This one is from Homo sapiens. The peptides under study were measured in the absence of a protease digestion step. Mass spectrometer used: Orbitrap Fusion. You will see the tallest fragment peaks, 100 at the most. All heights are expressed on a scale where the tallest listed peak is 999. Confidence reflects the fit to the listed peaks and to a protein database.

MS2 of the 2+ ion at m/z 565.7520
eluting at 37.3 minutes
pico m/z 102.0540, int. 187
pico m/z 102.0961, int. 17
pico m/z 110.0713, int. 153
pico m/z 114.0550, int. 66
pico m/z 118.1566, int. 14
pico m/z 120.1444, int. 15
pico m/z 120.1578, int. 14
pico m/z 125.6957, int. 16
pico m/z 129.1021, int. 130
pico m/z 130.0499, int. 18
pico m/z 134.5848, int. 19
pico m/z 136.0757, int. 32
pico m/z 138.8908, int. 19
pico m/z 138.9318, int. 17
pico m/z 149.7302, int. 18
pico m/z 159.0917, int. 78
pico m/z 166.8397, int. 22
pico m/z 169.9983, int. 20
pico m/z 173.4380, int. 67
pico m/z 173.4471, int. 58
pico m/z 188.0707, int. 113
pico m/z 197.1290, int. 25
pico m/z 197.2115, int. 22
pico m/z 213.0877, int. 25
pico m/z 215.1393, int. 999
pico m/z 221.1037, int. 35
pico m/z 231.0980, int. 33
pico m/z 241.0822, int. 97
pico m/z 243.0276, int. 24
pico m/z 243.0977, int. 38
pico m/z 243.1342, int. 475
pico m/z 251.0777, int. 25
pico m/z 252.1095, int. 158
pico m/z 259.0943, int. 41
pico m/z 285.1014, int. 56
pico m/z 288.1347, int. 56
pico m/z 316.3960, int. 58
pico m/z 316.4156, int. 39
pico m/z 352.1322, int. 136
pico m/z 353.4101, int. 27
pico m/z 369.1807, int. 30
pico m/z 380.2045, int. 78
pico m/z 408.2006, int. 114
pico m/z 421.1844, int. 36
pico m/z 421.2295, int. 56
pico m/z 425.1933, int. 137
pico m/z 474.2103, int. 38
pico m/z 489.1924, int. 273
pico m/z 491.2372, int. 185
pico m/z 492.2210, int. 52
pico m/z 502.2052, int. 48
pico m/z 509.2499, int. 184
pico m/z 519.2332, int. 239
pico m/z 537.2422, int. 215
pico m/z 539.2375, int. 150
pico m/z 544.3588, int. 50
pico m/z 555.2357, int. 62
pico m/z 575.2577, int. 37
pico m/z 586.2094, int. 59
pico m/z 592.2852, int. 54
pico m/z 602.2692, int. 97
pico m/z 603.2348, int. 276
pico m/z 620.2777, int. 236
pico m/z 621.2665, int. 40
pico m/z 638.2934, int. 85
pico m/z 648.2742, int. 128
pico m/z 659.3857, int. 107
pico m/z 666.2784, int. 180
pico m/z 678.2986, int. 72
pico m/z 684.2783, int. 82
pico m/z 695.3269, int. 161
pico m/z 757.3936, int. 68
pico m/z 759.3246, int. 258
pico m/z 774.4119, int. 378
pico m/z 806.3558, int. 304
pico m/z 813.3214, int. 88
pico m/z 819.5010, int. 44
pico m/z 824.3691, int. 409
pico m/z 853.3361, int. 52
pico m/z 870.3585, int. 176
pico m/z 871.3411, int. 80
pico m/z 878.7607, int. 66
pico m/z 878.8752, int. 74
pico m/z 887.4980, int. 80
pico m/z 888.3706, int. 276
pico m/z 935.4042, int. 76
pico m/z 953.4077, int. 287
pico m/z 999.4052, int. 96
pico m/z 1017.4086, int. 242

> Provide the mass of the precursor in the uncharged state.
Subtract 1.00728 from the m/z and multiply the result by 2: 1129.489 Da.

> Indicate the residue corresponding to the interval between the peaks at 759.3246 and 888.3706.
It works out to 129.0460, which fits glutamate (E) (residue mass 129.0426).

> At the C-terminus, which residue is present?
Tryptophan [W].

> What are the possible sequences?
* IEEGVNHM[+15.9949]W - 0.99

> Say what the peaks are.
imm(E) (102.0540); imm(H) (110.0713); imm(W) (159.0917); a2 (215.1393); b2 (243.1342); y2-CH4SO (288.1347); y2 (352.1322); int. GVNH (408.2006); y3-CH4SO (425.1933); y3 (489.1924); y4-CH4SO (539.2375); y4-NH3 (586.2094); y4 (603.2348); y6-CH4SO (695.3269); y6 (759.3246); y7-CH4SO (824.3691); y7-H2O (870.3585); y7-NH3 (871.3411); y7 (888.3706); y8-CH4SO (953.4077); y8-H2O (999.4052); y8 (1017.4086)

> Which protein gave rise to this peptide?
Glucosamine-6-phosphate deaminase 1 (GNPDA1, P46926), residues 216 to 224; the same sequence is also encoded elsewhere (other genes: 1).